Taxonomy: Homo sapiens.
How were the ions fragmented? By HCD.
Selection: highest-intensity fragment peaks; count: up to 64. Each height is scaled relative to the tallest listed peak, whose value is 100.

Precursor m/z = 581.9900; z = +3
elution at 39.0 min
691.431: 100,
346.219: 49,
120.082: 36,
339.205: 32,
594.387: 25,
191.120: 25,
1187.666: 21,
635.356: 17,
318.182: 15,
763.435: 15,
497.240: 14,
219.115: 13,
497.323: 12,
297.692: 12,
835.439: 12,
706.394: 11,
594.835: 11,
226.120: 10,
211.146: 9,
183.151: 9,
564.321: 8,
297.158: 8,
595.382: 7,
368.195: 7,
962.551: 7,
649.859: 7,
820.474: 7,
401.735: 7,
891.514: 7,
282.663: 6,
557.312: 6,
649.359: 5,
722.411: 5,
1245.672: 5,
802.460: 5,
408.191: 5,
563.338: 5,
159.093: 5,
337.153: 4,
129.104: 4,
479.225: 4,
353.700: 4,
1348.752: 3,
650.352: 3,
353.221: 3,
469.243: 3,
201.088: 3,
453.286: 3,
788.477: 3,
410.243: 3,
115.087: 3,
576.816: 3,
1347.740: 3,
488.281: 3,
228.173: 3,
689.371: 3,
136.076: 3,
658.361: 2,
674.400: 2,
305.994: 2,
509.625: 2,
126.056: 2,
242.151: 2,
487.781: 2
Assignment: FAPLQPQAAEPPPRPK
P(correct): 0.90
Modifications: none; Calculated mass: 1742.9468 Da; Precursor mass error: +0.8 ppm; Share of listed intensity explained: 75%; From protein: Neutrophil cytosol factor 2 (NCF2, P19878); Residues: 217-232; Neutral mass: 1742.948 Da; Order taken from the database: F1-A2, P3-L4, P6-Q7, P13-K16
Fragment ions: {"120.082": "imm(F)", "129.104": "y1-H2O", "183.151": "int(PL-CO)", "191.120": "a2", "201.088": "int(AE)", "211.146": "int(PL)", "219.115": "b2", "226.120": "int(QP)", "242.151": "int(LQ)", "297.158": "int(PQA)", "297.692": "y5^2+", "339.205": "int(PLQ)", "346.219": "y6^2+", "368.195": "int(PQAA)", "401.735": "y7-H2O^2+", "410.243": "int(APLQ)", "497.240": "int(PQAAE)", "497.323": "y4", "557.312": "b5", "564.321": "int(PLQPQ)", "635.356": "int(PLQPQA)", "649.359": "y12-H2O^2+", "649.859": "y12-H2O^2+ M+1", "658.361": "y12^2+", "674.400": "y6-NH3", "691.431": "y6", "706.394": "y13-NH3^2+", "763.435": "y14^2+", "802.460": "y7-H2O", "820.474": "y7", "891.514": "y8", "962.551": "y9", "1187.666": "y11"}